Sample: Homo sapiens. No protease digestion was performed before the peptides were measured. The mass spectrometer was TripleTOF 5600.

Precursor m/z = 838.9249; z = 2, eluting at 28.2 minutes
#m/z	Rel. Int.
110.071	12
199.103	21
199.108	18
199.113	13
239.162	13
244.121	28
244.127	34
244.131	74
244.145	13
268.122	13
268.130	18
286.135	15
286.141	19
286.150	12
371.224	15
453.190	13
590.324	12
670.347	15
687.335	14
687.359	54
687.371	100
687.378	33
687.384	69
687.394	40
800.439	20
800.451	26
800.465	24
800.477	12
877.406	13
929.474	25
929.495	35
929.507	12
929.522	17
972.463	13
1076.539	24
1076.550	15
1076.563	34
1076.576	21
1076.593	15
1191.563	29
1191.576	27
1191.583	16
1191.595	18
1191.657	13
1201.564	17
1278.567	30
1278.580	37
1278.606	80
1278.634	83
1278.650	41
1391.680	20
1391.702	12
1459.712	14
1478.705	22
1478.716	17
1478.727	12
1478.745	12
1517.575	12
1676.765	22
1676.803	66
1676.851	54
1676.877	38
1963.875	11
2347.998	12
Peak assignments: 199.108 b2, 268.130 b3-H2O, 286.141 b3, 590.324 y5, 670.347 y6-NH3, 687.359 y12-H2O²⁺, 687.378 y6, 800.465 y7, 877.406 b8, 929.507 y8, 972.463 b9-H2O, 1076.576 y9, 1191.595 y10, 1278.634 y11, 1391.702 y12, 1478.745 y13, 1676.851 parent
ID: TPSISDFEIPTSNIR (99%)
Monoisotopic mass: 1675.8417 Da | Precursor error: -3.9 ppm | Bond coverage: 9 of 14 | From protein: T-lymphocyte activation antigen CD80 (CD80, P33681)